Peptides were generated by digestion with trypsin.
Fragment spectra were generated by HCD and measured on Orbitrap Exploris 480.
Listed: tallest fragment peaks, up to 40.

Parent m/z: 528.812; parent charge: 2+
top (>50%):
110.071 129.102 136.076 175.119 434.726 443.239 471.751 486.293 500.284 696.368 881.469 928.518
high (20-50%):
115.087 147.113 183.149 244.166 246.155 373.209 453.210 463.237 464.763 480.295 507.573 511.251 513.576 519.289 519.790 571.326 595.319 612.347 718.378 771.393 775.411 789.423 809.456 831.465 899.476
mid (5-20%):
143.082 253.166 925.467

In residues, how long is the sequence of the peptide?
9 amino acid residues.

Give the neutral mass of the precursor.
(m/z − 1.00728) × 2 = 1055.609 Da.

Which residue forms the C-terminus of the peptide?
Lysine (K)

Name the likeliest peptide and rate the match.
KPITMPLEK
Estimated confidence: confident, 99%

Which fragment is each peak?
129.10: y1-18 | 147.11: y1 | 464.76: y8(2+) | 486.29: y4 | 571.33: b5 | 718.38: y6 | 831.47: y7 | 928.52: y8
Probable co-eluting peptide: AAGKNIGYLTDVHPK, charge 3, m/z 528.62; its peaks: 143.08: b2 | 244.17: y2 | 480.30: y4 | 595.32: y5 | 612.35: b7 | 696.37: y6 | 775.41: b8 | 809.46: y7